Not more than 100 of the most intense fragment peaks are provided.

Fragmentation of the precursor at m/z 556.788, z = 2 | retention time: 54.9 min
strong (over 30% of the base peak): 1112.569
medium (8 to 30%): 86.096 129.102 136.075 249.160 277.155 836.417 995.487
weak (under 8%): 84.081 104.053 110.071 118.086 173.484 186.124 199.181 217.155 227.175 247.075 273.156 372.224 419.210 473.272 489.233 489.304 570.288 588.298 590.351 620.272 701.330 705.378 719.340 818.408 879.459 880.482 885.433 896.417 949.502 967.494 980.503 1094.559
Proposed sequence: YLMDTSGKVV - 0.99
PTMs: none
Calculated mass: 1111.5583 Da
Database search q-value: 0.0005
Neutral mass: 1111.561 Da
Residues the ladder does not order: S6-K8
Fragment matches: 84.08 immonium K-NH3; 86.10 immonium L/I; 104.05 immonium M; 118.09 y1; 136.08 immonium Y; 186.12 internal GK; 217.16 y2; 247.08 internal MD; 249.16 a2; 273.16 internal SGK; 277.16 b2; 372.22 internal SGKV; 489.30 y5; 590.35 y6; 705.38 y7; 818.41 y8-H2O; 836.42 y8; 896.42 b8; 949.50 y9; 967.49 a9; 995.49 b9; 1112.57 precursor

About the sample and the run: The sample material stems from Homo sapiens. Recorded for this sample: run type: fraction series; strain: SK-N-MC expressing HLA-A*02:01; material: cells; health: Ewing sarcoma; treatment: untreated; extract: HLA class I peptides (bb7.2 immunoprecipitation); fraction: 8. Prep note: protease digestion skipped. MS/MS acquired on Orbitrap Fusion.